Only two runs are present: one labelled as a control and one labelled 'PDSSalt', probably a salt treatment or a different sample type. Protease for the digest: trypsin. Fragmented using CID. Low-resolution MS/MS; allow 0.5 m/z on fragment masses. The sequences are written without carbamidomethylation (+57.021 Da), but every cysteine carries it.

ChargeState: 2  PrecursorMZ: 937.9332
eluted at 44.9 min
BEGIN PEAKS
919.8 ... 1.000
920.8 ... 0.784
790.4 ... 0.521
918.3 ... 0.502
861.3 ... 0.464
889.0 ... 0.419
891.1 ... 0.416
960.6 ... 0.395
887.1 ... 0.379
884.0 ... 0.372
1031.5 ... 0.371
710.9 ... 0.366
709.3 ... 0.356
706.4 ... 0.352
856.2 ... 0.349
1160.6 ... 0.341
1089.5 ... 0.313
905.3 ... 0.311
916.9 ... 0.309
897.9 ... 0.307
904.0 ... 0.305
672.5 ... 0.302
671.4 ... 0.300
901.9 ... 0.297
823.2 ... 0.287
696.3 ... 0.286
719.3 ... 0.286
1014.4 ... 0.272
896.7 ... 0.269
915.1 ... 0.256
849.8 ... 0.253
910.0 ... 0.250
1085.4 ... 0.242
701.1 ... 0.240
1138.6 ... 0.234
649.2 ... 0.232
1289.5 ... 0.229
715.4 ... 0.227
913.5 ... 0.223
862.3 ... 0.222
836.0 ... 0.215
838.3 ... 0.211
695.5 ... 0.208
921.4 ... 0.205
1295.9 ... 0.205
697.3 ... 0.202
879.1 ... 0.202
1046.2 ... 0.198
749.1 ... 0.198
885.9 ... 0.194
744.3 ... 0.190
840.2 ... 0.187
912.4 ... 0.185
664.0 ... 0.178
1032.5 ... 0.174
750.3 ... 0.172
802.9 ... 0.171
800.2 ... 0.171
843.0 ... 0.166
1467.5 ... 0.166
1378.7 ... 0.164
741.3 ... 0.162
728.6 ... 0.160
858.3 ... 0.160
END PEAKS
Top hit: EAAEGQEAEVAAAATEEAK
ID confidence: 99%
Elemental formula: C76H123N21O34; Precursor mass error: -1.2 ppm
Fragment assignments: 709.3 is y14++; 715.4 is b7; 719.3 is y7; 790.4 is y8; 861.3 is y9; 862.3 is y9 isotope; 960.6 is y10; 1014.4 is b10; 1085.4 is b11; 1089.5 is y11; 1138.6 is b12-H2O; 1160.6 is y12; 1289.5 is y13